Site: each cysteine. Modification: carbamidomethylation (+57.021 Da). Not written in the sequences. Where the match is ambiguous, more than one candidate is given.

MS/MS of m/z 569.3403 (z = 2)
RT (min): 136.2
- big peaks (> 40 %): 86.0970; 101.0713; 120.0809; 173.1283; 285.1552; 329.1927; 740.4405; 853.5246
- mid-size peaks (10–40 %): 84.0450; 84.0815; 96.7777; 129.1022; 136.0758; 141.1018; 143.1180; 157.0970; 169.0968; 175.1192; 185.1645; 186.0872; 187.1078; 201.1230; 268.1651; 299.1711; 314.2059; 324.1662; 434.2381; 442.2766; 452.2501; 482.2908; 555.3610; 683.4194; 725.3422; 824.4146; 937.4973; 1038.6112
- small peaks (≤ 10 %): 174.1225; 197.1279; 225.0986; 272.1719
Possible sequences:
* VGQLGQILGPR [confident]
Molecular formula: C50H88N16O14
Theoretical neutral mass: 1136.6666 Da
Bond coverage: 10 of 10
Residues the ladder does not order: none
Fragment annotation: Q-NH3 immonium 84.05 | L/I immonium 86.10 | Q immonium 101.07 | a2 129.10 | b2 157.10 | y1 175.12 | int(GQ) 186.09 | int(LGP) 268.17 | y2 272.17 | b3 285.16 | int(GQL) 299.17 | y3 329.19 | y4 442.28 | y5 555.36 | y6 683.42 | y7 740.44 | y8 853.52 | y10 1038.61

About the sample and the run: Sample details: organism: Synechococcus; treatment: cyanophage infection. Digest: trypsin. Fragment spectra were generated by HCD and measured on Q Exactive.